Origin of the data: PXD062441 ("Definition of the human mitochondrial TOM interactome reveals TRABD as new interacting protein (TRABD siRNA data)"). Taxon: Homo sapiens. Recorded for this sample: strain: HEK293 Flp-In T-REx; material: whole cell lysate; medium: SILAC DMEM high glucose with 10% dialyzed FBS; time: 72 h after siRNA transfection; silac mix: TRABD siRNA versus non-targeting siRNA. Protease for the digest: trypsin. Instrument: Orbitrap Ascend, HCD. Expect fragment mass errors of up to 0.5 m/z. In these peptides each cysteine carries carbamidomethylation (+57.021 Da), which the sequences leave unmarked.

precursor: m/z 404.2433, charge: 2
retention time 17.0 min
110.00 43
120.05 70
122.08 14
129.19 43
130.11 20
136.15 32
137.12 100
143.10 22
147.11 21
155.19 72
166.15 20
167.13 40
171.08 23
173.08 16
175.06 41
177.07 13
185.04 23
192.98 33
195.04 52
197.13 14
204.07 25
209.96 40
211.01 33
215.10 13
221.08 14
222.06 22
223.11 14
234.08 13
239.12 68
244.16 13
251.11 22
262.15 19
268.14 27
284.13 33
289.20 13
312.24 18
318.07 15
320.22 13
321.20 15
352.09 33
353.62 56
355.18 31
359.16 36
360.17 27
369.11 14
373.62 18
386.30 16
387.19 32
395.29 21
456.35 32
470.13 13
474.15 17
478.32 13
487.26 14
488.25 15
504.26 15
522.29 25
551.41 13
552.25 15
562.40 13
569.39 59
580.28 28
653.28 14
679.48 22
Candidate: THLTSLK[Label:13C(6)15N(2)] (99%)
PTMs: a heavy SILAC label on K7; Molecular formula: C29[13C]6H62N8[15N]2O11; Explained intensity: 31%; Bonds covered: 5 of 6; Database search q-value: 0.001; Residues the ladder does not order: T1-H2
Assigned peaks: Imm-H (110.00), y1-H2O (137.12), y1 (155.19), b2-H2O (221.08), b2 (239.12), y2 (268.14), b3 (352.09), y3 (355.18), precursor-H2O^2 (395.29), y4 (456.35), b5-H2O (522.29), y5 (569.39), b6 (653.28)